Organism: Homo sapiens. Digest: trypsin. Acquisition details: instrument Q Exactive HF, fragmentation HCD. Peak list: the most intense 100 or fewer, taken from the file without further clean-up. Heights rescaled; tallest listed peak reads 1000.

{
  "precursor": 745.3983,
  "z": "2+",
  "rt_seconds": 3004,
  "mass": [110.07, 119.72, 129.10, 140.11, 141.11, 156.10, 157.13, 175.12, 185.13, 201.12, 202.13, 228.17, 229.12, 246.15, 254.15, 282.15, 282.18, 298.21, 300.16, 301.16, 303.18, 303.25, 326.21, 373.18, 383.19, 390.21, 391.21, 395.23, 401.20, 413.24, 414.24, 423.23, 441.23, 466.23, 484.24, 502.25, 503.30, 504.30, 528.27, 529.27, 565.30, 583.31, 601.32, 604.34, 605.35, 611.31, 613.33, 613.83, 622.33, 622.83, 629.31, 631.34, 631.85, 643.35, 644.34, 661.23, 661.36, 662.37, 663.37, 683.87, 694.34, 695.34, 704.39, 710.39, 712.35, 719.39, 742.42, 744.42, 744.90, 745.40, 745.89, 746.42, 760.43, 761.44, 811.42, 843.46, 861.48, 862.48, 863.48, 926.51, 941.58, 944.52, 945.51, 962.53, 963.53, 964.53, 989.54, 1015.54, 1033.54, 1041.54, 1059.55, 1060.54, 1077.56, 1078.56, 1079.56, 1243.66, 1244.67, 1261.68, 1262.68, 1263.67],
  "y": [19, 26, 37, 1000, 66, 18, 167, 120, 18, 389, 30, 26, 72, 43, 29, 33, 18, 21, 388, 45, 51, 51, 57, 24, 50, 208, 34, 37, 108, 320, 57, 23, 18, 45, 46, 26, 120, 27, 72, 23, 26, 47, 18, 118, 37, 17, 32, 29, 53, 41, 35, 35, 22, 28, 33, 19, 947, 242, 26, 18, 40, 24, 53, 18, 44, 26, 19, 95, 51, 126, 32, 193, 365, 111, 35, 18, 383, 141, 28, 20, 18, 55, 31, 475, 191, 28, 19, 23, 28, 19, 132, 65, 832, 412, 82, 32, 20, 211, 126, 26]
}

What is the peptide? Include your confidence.
DIK(prop)DTTVGTLSQR [strong, 90%]

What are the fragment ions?
y1: 175.12
a2: 201.12
a2 M+1: 202.13
b2: 229.12
int. IK(prop): 298.21
int. K(prop)D: 300.16
int. K(prop)D M+1: 301.16
y2: 303.18
y3-NH3: 373.18
int. K(prop)DT-H2O: 383.19
y3: 390.21
y3 M+1: 391.21
b3-H2O: 395.23
int. K(prop)DT: 401.20
b3: 413.24
b3 M+1: 414.24
int. K(prop)DTT: 502.25
y4: 503.30
y4 M+1: 504.30
b4: 528.27
b4 M+1: 529.27
a5: 601.32
y5: 604.34
y5 M+1: 605.35
b5-H2O: 611.31
y11-H2O^2+: 622.33
y11-H2O^2+ M+1: 622.83
b5: 629.31
y11^2+: 631.34
y11^2+ M+1: 631.85
y6-H2O: 643.35
y6-NH3: 644.34
y6: 661.36
y6 M+1: 662.37
y6 M+2: 663.37
b6-H2O: 712.35
y7-H2O: 742.42
parent^2+: 745.40
y7: 760.43
y7 M+1: 761.44
b7-H2O: 811.42
y8-H2O: 843.46
y8: 861.48
y8 M+1: 862.48
y8 M+2: 863.48
y9-H2O: 944.52
y9-NH3: 945.51
y9: 962.53
y9 M+1: 963.53
y9 M+2: 964.53
y10-H2O: 1059.55
y10: 1077.56
y10 M+1: 1078.56
y10 M+2: 1079.56
y11-H2O: 1243.66
y11-H2O M+1: 1244.67
y11: 1261.68
y11 M+1: 1262.68
y11 M+2: 1263.67

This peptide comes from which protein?
26S proteasome non-ATPase regulatory subunit 7 (PSMD7, P51665), residues 178 to 190.

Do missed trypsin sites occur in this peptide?
No missed cleavages.